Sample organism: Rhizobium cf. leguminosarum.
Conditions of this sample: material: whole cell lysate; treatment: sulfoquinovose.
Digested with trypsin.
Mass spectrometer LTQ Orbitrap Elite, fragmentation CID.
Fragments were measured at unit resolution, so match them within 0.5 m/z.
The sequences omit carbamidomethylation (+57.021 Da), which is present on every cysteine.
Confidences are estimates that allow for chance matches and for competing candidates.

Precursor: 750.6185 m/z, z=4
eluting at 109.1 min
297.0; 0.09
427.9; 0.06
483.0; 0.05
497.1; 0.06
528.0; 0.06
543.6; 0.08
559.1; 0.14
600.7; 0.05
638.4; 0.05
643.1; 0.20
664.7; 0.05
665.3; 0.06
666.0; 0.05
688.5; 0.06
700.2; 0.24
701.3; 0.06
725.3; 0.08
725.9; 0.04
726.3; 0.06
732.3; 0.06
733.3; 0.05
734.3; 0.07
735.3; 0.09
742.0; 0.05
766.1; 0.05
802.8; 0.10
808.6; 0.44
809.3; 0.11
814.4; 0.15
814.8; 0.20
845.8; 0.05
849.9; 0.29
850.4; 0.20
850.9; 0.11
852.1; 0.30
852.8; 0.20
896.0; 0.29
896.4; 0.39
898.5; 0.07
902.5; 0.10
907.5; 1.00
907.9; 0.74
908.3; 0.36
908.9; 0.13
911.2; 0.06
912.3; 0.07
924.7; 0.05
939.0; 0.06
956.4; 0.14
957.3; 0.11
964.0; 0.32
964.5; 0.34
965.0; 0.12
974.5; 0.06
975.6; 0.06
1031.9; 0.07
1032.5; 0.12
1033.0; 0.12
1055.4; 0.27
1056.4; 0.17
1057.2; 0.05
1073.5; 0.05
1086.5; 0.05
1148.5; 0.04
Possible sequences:
  EGQMMKPGDVIDADLAELIAGEFGHTVR | low
  EGQMMKPGDVIDADLAEIIAGEFGHTVR | low
Observed mass: 2998.445 Da
Peak annotations, assuming the first:
297.0,b3-H2O
559.1,b5-H2O
643.1,y18(3+)
735.3,b14-H2O(2+)
808.6,y23(3+)
814.8,y15(2+)
849.9,y16(2+)
852.1,y24(3+)
896.0,y25(3+)
902.5,y8
907.5,y17(2+)
956.4,b9-H2O or y9-NH3
964.5,y18(2+)
974.5,b9
1055.4,b10-H2O
1056.4,b10-H2O M+1
1073.5,b10
1086.5,y10